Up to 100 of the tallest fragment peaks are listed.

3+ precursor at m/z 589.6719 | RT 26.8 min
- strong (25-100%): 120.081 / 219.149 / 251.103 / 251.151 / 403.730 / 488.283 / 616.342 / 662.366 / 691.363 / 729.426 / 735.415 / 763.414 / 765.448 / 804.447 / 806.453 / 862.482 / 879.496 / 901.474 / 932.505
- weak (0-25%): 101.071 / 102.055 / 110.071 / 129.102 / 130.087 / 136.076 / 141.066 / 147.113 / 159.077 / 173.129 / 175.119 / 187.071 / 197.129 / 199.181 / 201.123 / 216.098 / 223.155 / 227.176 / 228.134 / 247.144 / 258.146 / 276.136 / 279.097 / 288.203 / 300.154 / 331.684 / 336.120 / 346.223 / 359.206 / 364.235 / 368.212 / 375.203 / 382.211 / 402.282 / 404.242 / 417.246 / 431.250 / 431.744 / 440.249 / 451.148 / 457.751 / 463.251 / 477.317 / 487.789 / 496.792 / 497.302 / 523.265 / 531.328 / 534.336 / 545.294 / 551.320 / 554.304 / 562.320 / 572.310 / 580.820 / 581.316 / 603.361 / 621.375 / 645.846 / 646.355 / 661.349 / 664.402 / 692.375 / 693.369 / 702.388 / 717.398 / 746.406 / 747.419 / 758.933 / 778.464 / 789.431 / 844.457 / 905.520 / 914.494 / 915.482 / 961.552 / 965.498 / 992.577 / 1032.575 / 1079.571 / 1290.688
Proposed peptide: HLILGSNAVVTMEKVR
Estimated probability: 99%
Calculated monoisotopic mass: 1765.9873 Da
Explained intensity: 38%
Bond coverage: 13 of 15
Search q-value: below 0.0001
Protein match: UspA domain-containing protein (Celly_3057, F0RDD2)
Protein's organism: Cellulophaga lytica
Residues the ladder does not order: H1-L2, K14-V15
Assigned peaks:
175.12	y1
402.28	y3
531.33	y4
662.37	y5
331.68	y5 2+
763.41	y6
382.21	y6 2+
862.48	y7
431.74	y7 2+
961.55	y8
1290.69	y12
645.85	y12 2+
702.39	y13 2+
758.93	y14 2+
251.15	b2
364.24	b3
477.32	b4
534.34	b5
621.38	b6
735.42	b7
368.21	b7 2+
806.45	b8
403.73	b8 2+
905.52	b9
346.22	b3-H2O
603.36	b6-H2O
717.40	b7-H2O
359.21	b7-H2O 2+
789.43	b8-NH3
223.16	a2
258.15	internal LGS
102.06	Imm-E
110.07	Imm-H
Probable second peptide in the scan: VFQLEVNTTK (2+), giving y1 147.11, b2 247.14, b3 375.20, y4 463.25, y5 562.32, y6 691.36, y7 804.45, y8 932.51, y9 1079.57

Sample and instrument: The study's record names Cellulophaga lytica and Pseudosulfitobacter pseudonitzschiae. Recorded for this sample: material: cells from agar colonies; medium: RMAR agar (1.2% agar). Digestion: trypsin. Run on Orbitrap Exploris 480, fragmented with HCD.